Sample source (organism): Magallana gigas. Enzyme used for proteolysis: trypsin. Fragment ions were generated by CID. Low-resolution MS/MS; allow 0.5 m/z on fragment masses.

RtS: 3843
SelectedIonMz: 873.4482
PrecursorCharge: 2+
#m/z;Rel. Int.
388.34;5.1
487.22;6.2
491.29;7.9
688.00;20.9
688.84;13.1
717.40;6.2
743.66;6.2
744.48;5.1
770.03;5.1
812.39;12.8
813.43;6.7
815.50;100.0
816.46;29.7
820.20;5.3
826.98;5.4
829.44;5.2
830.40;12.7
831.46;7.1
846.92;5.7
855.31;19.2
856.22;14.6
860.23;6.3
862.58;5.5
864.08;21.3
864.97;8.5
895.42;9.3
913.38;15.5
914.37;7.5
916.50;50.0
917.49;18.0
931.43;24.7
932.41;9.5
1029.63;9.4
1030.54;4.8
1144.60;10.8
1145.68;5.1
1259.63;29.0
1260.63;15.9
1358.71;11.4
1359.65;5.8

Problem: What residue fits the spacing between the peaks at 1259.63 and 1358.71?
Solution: The spacing comes out at 99.08. That corresponds to valine (V), residue mass 99.07.

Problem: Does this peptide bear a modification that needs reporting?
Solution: No, nothing to report.

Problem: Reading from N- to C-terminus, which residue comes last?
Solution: That is lysine (K).

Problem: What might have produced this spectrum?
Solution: TSAQVDDLTPQVTTAAK (confidence 0.99)

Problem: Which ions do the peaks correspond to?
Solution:
815.50 → y8
916.50 → y9
816.46 → y8 isotope
1259.63 → y12
931.43 → b9
917.49 → y9 isotope
1260.63 → y12 isotope
913.38 → b9-H2O
812.39 → b8-H2O
830.40 → b8
1358.71 → y13
1144.60 → y11
932.41 → b9 isotope
1029.63 → y10
491.29 → y5
831.46 → b8 isotope
487.22 → b5
717.40 → b7
1359.65 → y13 isotope
1145.68 → y11 isotope
388.34 → b4
1030.54 → y10 isotope

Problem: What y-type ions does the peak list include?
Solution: y5, y8, y9, y10, y11, y12 and y13.

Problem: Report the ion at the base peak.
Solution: The peak at m/z 815.50 belongs to y8, i.e. the last 8 residues (PQVTTAAK), charge 1+.